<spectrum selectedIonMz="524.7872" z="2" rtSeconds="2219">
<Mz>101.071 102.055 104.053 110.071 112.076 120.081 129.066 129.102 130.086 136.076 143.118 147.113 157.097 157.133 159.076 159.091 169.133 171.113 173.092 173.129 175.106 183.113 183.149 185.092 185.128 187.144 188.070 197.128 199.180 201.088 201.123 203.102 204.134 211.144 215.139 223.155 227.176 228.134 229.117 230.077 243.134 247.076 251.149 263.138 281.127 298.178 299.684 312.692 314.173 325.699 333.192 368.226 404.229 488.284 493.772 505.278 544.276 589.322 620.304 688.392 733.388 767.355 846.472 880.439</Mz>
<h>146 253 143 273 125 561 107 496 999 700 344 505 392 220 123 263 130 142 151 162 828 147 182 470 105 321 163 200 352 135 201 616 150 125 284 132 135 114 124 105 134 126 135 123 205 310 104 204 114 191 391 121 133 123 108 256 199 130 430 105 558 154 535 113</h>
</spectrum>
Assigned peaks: 147.113 [y1] | 333.192 [y2] | 404.229 [y3] | 505.278 [y4] | 620.304 [y5] | 733.388 [y6] | 846.472 [y7] | 203.102 [b2] | 129.102 [y1-H2O] | 130.086 [y1-NH3] | 185.092 [b2-H2O] | 298.178 [b3-H2O] | 175.106 [a2] | 159.091 [imm(W)]
Possible sequences:
#1 TTLLDTAWK | very strong
Mods: none | Formula: C48H77N11O15 | Precursor error: -0.2 ppm | Explained intensity: 42% | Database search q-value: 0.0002 | Protein match: Glycogen debranching enzyme (AGL, P35573) | Cleavage: one end was not made by the enzyme

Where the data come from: The biological material was derived from Homo sapiens. The peptides result from digestion with trypsin. The instrument was Q Exactive HF, and the fragmentation method was HCD.